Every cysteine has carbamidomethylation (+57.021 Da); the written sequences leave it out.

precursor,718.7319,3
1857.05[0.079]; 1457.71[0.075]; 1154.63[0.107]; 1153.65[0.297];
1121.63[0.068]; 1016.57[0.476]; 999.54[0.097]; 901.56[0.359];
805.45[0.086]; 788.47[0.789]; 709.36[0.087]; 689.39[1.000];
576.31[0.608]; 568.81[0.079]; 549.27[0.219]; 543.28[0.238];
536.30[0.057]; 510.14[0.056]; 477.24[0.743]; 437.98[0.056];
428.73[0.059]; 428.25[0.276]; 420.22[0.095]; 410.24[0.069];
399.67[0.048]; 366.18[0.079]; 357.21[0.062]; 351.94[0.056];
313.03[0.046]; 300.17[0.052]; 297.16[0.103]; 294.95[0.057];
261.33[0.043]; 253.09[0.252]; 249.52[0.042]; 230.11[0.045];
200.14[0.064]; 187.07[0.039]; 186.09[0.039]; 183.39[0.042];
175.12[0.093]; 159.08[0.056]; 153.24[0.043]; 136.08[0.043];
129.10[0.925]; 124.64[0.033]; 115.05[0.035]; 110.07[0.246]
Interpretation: DAKMDKAKIHDIVLVGGSTR - confident, 99%
Mods: none
Chemical formula: C92H160N28O29S
Monoisotopic mass: 2153.1627 Da
Precursor mass error: +5.2 ppm
Explained intensity: 64%
From protein: Heat shock 70 kDa protein 1-like (HSPA1L, P34931)
Location: 325-344
Organism: Homo sapiens
Stretches of unproven order: D1-A2, K3-I9, G17-T19
Fragment assignments: 110.07 immonium H, 115.05 GG internal, 159.08 a2, 175.12 y1, 187.07 b2, 200.14 AK internal, 253.09 HD internal, 297.16 b3-18, 366.18 IHD internal, 420.22 y4, 477.24 y5, 568.81 y11-17^2, 576.31 y6, 689.39 y7, 788.47 y8, 901.56 y9, 999.54 y10-17, 1016.57 y10, 1153.65 y11

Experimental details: organism=Homo sapiens. Digest: trypsin. Ion dissociation was performed by HCD.